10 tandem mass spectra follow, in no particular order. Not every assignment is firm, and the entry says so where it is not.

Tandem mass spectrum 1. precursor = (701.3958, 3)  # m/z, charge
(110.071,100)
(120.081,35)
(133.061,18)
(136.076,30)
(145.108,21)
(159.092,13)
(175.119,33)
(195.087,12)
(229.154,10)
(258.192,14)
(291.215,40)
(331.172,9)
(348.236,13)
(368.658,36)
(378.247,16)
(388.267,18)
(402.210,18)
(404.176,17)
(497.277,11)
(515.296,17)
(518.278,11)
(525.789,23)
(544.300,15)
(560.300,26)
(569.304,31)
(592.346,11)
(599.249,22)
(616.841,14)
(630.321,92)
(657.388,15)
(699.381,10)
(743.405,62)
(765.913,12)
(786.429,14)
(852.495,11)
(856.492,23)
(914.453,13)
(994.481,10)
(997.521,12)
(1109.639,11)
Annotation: none
ID: not identified

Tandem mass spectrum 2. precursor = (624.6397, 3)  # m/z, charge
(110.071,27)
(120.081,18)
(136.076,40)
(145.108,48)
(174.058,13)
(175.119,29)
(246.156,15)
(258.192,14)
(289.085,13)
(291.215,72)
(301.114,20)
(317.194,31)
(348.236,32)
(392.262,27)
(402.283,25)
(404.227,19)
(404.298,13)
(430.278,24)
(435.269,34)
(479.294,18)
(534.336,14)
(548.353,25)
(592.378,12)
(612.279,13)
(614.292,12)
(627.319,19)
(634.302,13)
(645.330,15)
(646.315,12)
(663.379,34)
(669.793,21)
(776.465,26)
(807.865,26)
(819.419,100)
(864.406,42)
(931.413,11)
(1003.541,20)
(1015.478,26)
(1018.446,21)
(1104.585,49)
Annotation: 291.215 y1 +K[+144.1021], 392.262 y2 +T, 534.336 y4 +AA, 1015.478 y9, 646.315 y11^2 +YI, 807.865 y13^2 +C[+57.0215]Y, 258.192 b1 +[+144.1021]-L, 136.076 imm. Y, 145.108 tag ion
ID: [+144.1021]-LC[+57.0215]YYIGATDDAATK[+144.1021] plus a sodium ion in place of a proton (+21.982 Da), site not determined (40%) / anything else (60%)

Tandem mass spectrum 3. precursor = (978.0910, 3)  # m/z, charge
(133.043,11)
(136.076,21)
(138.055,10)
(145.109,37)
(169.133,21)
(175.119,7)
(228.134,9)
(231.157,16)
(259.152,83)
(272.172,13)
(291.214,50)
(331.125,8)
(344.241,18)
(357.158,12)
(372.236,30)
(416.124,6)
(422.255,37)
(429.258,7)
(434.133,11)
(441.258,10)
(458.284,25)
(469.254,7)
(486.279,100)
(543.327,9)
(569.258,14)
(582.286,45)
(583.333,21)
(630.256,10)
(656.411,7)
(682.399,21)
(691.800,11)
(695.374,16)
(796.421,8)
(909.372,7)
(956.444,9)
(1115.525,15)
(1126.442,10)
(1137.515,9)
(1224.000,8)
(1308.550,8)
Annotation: 291.214 y1 +K[+144.1021], 422.255 y2 +M, 582.286 y3 +C[+57.0215], 695.374 y4 +L, 796.421 y5 +T, 956.444 y6 +C[+57.0215], 1308.550 y9 +SNE[+21.9819], 909.372 y13^2, 1224.000 y19^2, 259.152 b1 +[+144.1021]-N, 372.236 b2 +L, 486.279 b3 +N, 583.333 b4 +P, 682.399 b5 +V, 1115.525 b9, 469.254 b3-NH3, 231.157 a1, 344.241 a2, 458.284 a3, 228.134 LN internal, 357.158 PVC[+57.0215] internal, 434.133 C[+57.0215]GTD internal, 630.256 PVC[+57.0215]GTD internal, 133.043 imm. C(cam), 136.076 imm. Y, 145.109 tag ion
ID: [+144.1021]-NLNPVC[+57.0215]GTDMNTYSNEC[+57.0215]TLC[+57.0215]MK[+144.1021] + a sodium ion in place of a proton (+21.982 Da) (site open) (90%)

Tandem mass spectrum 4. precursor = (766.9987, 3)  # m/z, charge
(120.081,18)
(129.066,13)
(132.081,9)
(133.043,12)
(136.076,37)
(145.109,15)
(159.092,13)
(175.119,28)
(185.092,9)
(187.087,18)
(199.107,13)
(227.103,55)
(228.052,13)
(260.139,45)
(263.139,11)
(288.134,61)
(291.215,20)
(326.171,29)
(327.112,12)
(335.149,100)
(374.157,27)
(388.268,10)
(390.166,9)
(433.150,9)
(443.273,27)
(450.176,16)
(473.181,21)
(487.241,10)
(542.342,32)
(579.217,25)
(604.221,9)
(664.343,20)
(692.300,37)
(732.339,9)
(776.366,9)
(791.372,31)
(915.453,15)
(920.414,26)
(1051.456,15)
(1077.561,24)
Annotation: 175.119 y1 +R, 335.149 y2 +C[+57.0215], 450.176 y3 +D, 579.217 y4 +E, 692.300 y5 +L, 791.372 y6 +V, 920.414 y7 +E, 1051.456 y8 +M, 288.134 b2 +TW, 776.366 b6, 433.150 y3-NH3, 260.139 a2, 185.092 PS internal, 199.107 PE-CO internal, 227.103 PE internal, 326.171 PEV internal, 390.166 YPE internal, 473.181 PSC[+57.0215]Q internal, 604.221 PSC[+57.0215]QM internal, 133.043 imm. C(cam), 136.076 imm. Y, 159.092 imm. W
ID: TWYPEVPSC[+57.0215]QMEVLEDC[+57.0215]R (99%)

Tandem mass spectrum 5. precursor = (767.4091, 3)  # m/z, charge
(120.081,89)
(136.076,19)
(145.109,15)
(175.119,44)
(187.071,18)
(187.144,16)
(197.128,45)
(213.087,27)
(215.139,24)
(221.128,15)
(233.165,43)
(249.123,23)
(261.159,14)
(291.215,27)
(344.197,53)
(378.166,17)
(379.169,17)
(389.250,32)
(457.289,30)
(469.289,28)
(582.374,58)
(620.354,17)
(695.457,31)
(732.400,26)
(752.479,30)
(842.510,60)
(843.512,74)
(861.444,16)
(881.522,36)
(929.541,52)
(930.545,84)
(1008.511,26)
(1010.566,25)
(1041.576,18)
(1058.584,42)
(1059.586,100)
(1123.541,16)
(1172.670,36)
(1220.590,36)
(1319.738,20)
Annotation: none
ID: no peptide assigned

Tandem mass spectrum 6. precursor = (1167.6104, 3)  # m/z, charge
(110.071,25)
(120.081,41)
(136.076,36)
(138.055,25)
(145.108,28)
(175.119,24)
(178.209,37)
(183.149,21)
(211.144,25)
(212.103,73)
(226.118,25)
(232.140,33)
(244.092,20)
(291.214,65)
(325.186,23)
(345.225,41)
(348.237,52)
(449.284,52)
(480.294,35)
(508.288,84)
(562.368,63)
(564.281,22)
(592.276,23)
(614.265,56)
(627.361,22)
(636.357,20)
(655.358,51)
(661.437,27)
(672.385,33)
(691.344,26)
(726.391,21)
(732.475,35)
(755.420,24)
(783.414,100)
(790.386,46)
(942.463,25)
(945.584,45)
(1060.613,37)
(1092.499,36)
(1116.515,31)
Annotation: 291.214 y1 +K[+144.1021], 348.237 y2 +G, 449.284 y3 +T, 562.368 y4 +L, 661.437 y5 +V, 732.475 y6 +A, 945.584 y9 +GGV, 1060.613 y10 +N[+0.9840], 232.140 b1 +[+144.1021]-S, 345.225 b2 +I, 508.288 b3 +Y, 655.358 b4 +F, 783.414 b5 +Q, 480.294 a3, 627.361 a4, 755.420 a5, 183.149 LP-CO internal, 211.144 LP internal, 212.103 PN internal, 226.118 QP internal, 244.092 QD internal, 325.186 LPN internal, 592.276 PPSFY internal, 691.344 PPSFYV internal, 120.081 imm. F, 136.076 imm. Y, 145.108 tag ion
ID: [+144.1021]-SIYFQPPSFYVSAQDLPNIEN[+0.9840]GGVAVLTGK[+144.1021] (90%)

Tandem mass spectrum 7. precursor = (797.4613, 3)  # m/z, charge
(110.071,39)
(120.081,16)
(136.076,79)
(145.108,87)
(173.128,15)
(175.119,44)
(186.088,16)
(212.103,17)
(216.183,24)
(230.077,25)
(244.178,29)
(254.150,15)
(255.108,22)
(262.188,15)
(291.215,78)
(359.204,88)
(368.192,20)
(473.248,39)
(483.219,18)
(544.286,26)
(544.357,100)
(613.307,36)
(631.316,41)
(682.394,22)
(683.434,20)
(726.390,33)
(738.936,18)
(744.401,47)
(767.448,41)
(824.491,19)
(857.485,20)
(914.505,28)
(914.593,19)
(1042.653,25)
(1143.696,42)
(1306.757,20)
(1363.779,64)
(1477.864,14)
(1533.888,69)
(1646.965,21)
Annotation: 291.215 y1 +K[+144.1021], 544.357 y4 +PGV, 914.593 y7 +TLR, 1042.653 y8 +Q, 1143.696 y9 +T, 1306.757 y10 +Y, 1363.779 y11 +G, 682.394 y11^2, 738.936 y12^2 +L, 1533.888 y13 +G, 767.448 y13^2, 1646.965 y14 +I, 244.178 b1 +[+144.1021]-V, 359.204 b2 +N[+0.9840], 473.248 b3 +N, 544.286 b4 +A, 631.316 b5 +S, 744.401 b6 +L, 857.485 b7 +I, 914.505 b8 +G, 683.434 y5-NH3, 613.307 b5-H2O, 726.390 b6-H2O, 216.183 a1, 186.088 NA internal, 230.077 N[+0.9840]N internal, 254.150 PGV internal, 136.076 imm. Y, 145.108 tag ion
ID: [+144.1021]-VN[+0.9840]NASLIGLGYTQTLRPGVK[+144.1021] (95%)

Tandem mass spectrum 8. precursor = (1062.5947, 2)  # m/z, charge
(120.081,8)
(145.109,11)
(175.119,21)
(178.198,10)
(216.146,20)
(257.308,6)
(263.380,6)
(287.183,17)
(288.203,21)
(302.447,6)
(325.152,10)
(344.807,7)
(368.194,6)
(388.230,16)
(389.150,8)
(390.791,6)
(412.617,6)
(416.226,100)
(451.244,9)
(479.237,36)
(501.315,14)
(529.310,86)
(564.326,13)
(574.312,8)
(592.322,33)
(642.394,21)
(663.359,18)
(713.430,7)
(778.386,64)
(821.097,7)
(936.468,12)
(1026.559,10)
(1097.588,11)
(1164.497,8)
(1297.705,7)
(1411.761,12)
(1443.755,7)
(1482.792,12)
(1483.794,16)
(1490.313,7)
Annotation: 175.119 y1 +R, 288.203 y2 +L, 1026.559 y10, 1097.588 y11 +A, 1297.705 y13 +SL, 1411.761 y14 +N, 1482.792 y15 +A, 216.146 b1 +[+144.1021]-A, 287.183 b2 +A, 416.226 b3 +E, 529.310 b4 +L, 642.394 b5 +I, 713.430 b6 +A, 388.230 a3, 501.315 a4, 145.109 tag ion, 1483.794 y15 iso1
ID: [+144.1021]-AAELIANSLAT[-18.0106]AGDGLIELR (35%) / [+144.1021]-AAELIANSLATAGD[-18.0106]GLIELR (35%) / [+144.1021]-AAELIANSLATAGDGLIE[-18.0106]LR (15%) / anything else (15%)

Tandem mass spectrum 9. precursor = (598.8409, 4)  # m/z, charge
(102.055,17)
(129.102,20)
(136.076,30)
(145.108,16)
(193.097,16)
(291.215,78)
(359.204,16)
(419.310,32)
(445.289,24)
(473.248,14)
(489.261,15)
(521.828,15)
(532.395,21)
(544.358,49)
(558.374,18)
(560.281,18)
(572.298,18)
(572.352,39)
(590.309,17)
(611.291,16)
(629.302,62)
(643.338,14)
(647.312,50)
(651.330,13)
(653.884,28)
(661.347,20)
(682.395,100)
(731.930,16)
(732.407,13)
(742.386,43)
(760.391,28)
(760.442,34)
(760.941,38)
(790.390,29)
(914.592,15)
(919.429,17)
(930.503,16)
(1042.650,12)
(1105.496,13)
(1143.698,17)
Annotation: 291.215 y1 +K[+144.1021], 544.358 y4 +PGV, 914.592 y7 +TLR, 1042.650 y8 +Q, 521.828 y8^2, 1143.698 y9 +T, 572.352 y9^2, 653.884 y10^2 +Y, 682.395 y11^2 +G, 731.930 y12^2 +V, 760.442 y13^2 +G, 359.204 b2 +[+144.1021]-VN[+0.9840], 473.248 b3 +N, 560.281 b4 +S, 647.312 b5 +S, 760.391 b6 +L, 930.503 b8 +IG, 629.302 b5-H2O, 742.386 b6-H2O, 136.076 imm. Y, 145.108 tag ion, 760.941 y13^2 iso1
ID: [+144.1021]-VN[+0.9840]NSSLIGVGYTQTLRPGVK[+144.1021] (90%) / [+144.1021]-VNN[+0.9840]SSLIGVGYTQTLRPGVK[+144.1021] (5%)

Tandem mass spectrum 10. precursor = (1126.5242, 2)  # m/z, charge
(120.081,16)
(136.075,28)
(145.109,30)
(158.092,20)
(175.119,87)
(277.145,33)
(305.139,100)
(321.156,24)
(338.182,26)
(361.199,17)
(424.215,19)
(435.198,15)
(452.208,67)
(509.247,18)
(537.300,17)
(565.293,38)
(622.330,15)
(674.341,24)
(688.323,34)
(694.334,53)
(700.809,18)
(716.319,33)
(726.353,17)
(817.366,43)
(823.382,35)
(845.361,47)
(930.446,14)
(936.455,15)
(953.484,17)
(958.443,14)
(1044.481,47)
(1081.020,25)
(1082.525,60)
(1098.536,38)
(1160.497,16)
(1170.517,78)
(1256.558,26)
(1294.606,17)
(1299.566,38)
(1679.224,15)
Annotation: 175.119 y1 +R, 338.182 y2 +Y, 509.247 y4 +GN, 622.330 y5 +I, 953.484 y8 +TMV, 1082.525 y9 +E, 1294.606 y11 +PD, 305.139 b1 +[+144.1021]-C[+57.0215], 452.208 b2 +F, 565.293 b3 +I, 694.334 b4 +E, 845.361 b5 +E[+21.9819], 958.443 b6 +I, 1170.517 b8 +PD, 1299.566 b9 +E, 158.092 y1-NH3, 321.156 y2-NH3, 435.198 y3-NH3, 936.455 y8-NH3, 277.145 a1, 424.215 a2, 537.300 a3, 817.366 a5, 930.446 a6, 120.081 imm. F, 136.075 imm. Y, 145.109 tag ion
ID: [+144.1021]-C[+57.0215]FIEEIPDETMVIGNYR, carrying a sodium ion in place of a proton (+21.982 Da) at an undetermined site (90%)

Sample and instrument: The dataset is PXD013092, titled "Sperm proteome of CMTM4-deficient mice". Sampled organism(s): Mus musculus. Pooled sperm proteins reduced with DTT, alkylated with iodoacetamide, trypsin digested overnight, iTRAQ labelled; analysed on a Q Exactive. The sample: material: sperm; itraq mix: Cmtm4 knockout and wild type. Digestion was done with trypsin. The mass spectrometer used for acquisition was Q Exactive.